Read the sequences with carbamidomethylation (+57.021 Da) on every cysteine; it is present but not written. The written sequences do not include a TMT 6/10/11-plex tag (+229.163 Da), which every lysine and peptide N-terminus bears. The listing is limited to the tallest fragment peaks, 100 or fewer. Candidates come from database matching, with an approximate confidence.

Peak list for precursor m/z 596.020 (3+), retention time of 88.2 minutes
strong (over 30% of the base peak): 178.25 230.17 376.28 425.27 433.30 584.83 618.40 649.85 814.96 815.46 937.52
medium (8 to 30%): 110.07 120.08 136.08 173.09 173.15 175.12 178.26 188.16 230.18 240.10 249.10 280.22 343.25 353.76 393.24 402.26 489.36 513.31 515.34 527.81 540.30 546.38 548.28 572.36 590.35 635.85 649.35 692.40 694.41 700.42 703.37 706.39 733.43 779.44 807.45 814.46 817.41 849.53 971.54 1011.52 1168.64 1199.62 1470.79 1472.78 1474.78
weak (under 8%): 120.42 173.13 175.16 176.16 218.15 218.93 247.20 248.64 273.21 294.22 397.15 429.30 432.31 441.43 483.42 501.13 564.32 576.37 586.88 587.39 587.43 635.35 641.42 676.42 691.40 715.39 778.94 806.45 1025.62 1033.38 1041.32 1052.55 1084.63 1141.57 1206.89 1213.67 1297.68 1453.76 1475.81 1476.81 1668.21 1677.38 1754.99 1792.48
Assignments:
mz,ion
120.08,immonium F
230.17,whole tag
294.22,b1^2+
376.28,y1
425.27,b3^2+
489.36,y2
584.83,b6^2+
587.43,b1
618.40,y3
649.35,b7^2+
649.85,b7^2+ M+1
733.43,y4
849.53,b3
937.52,y6
1052.55,y7
1168.64,b6
1199.62,y8
1297.68,b7
Rank 1: KFN[+0.9840]GFDELK (near certain)
Modified residues: deamidation on N3 | Theoretical neutral mass: 1785.0281 Da | Bond coverage: 7 of 8 | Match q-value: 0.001 | Source protein: Riboflavin biosynthesis protein (Dhaf_3672, B8FR02) | Position in protein: 282-290 | Organism: Desulfitobacterium hafniense | Neutral mass: 1785.038 Da | Residues whose order the peaks leave open: G4-F5

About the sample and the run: The biological source of the sample is Desulfitobacterium hafniense DCB-2. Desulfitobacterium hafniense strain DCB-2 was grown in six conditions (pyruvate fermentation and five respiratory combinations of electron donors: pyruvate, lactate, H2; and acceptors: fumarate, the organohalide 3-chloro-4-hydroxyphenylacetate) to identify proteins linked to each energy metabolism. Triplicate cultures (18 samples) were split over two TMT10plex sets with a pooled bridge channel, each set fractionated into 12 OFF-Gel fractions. Conditions of this sample: strain: DCB-2; material: cells; extract: OFF-Gel peptide fraction; fraction: 03. Digest: trypsin. How were the spectra acquired? On Orbitrap Fusion Lumos, using HCD.